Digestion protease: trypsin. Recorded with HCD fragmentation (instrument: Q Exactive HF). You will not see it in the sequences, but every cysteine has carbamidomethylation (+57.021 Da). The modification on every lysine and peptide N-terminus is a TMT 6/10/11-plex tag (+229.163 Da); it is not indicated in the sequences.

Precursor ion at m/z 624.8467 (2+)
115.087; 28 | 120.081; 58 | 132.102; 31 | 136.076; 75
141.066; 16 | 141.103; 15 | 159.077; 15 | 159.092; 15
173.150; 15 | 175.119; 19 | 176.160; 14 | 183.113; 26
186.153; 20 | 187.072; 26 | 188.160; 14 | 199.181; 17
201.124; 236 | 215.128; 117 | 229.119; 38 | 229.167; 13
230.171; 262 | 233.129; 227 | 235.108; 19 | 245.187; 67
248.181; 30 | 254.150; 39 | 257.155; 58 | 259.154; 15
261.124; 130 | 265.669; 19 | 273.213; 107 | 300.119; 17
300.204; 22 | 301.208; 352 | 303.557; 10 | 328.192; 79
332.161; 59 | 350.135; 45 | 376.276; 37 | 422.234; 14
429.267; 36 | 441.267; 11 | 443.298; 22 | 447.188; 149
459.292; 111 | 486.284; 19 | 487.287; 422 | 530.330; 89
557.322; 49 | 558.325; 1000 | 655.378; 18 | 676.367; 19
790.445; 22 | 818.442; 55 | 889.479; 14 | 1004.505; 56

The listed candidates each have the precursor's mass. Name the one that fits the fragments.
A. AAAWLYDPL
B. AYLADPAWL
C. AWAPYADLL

C (AWAPYADLL).

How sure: high, 99%
Ion assignments: {"132.10": "y1", "136.08": "immonium Y", "159.08": "AD-CO internal", "159.09": "immonium W", "187.07": "AD internal", "201.12": "DL-CO internal", "229.12": "DL internal", "230.17": "intact tag", "233.13": "PY-CO internal", "235.11": "YA internal", "245.19": "y2", "261.12": "PY internal", "273.21": "a1", "301.21": "b1", "332.16": "APY internal", "350.14": "YAD internal", "447.19": "PYAD internal", "459.29": "a2", "487.29": "b2", "530.33": "a3", "558.33": "b3", "655.38": "b4", "790.45": "a5", "818.44": "b5", "889.48": "b6", "1004.51": "b7"}